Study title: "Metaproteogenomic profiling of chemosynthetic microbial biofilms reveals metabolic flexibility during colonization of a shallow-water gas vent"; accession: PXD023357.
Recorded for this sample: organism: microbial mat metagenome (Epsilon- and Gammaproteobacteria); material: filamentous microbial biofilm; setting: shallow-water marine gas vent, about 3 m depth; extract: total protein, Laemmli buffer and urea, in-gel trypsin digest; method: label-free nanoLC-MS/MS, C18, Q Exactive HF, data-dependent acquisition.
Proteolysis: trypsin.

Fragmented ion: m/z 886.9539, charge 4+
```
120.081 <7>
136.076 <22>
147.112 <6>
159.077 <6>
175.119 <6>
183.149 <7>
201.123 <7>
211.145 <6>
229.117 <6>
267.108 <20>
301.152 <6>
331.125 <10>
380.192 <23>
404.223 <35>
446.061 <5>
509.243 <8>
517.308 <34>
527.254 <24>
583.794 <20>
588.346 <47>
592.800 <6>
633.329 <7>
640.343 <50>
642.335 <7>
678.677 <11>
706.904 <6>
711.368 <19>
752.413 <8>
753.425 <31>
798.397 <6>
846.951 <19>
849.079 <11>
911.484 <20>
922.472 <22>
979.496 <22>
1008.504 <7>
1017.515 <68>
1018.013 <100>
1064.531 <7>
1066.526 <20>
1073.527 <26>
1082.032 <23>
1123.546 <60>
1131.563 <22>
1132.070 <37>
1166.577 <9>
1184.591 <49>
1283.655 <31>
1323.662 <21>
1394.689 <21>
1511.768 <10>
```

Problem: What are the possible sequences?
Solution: EHIFILTGTGDVVEPEDGKIASIGSGGNYAISAAR [almost certain, 98%]

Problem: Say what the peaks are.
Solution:
- y1, 175.119
- y4, 404.223
- y5, 517.308
- y6, 588.346
- y9, 922.472
- y10, 979.496
- y11, 1066.526
- y12, 1123.546
- y14, 1323.662
- y15, 1394.689
- y18++, 846.951
- y21++, 1017.515
- y21+++, 678.677
- y22++, 1082.032
- y23++, 1131.563
- b2, 267.108
- b3, 380.192
- b4, 527.254
- b5, 640.343
- b6, 753.425
- b11, 1184.591
- b11++, 592.800
- b12, 1283.655
- b12++, 642.335
- b14, 1511.768
- y21-H2O++, 1008.504
- y22-NH3++, 1073.527
- b4-H2O, 509.243
- b11-H2O, 1166.577
- b11-H2O++, 583.794
- b12-H2O++, 633.329
- TG internal, 159.077
- SI internal, 201.123
- VE internal, 229.117
- DGK internal, 301.152
- GTGD internal, 331.125
- immonium F, 120.081
- immonium Y, 136.076
- y21++ iso1, 1018.013
- y23++ iso1, 1132.070